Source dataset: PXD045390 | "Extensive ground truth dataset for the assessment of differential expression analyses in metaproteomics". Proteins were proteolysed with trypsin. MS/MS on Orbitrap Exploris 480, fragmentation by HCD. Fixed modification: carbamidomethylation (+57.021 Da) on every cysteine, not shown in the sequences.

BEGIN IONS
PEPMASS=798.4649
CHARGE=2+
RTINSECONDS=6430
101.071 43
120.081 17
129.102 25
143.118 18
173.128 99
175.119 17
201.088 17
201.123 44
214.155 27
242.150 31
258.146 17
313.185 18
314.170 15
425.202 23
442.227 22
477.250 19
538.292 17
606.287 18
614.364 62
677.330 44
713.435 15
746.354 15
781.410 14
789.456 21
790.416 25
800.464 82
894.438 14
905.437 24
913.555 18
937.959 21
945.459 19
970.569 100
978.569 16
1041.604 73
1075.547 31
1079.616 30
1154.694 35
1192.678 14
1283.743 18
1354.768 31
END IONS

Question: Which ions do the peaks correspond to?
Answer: 175.12 -> y1 +R, 614.36 -> y5, 713.44 -> y6 +V, 800.46 -> y7 +S, 913.56 -> y8 +I, 970.57 -> y9 +G, 1041.60 -> y10 +A, 1154.69 -> y11 +L, 1283.74 -> y12 +E, 1354.77 -> y13 +A, 242.15 -> b2 +QL, 313.19 -> b3 +A, 442.23 -> b4 +E, 1079.62 -> b11, 425.20 -> b4-NH3, 538.29 -> b5-NH3, 101.07 -> a1, 214.16 -> a2, 789.46 -> precursor-H2O++, 201.09 -> AE internal, 258.15 -> GIS internal, 314.17 -> LAE internal

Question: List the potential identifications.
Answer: QLAELAGISVPTIQR (good)
Likely co-fragmented peptide: ISTSEEVAQVGTISANGDKQVGLDIAEAMQK, 4+, precursor 798.16. Ions: 201.12 -> b2, 477.25 -> y4, 677.33 -> y6, 746.35 -> b7, 790.42 -> y7, 905.44 -> y8, 945.46 -> b9, 1075.55 -> y10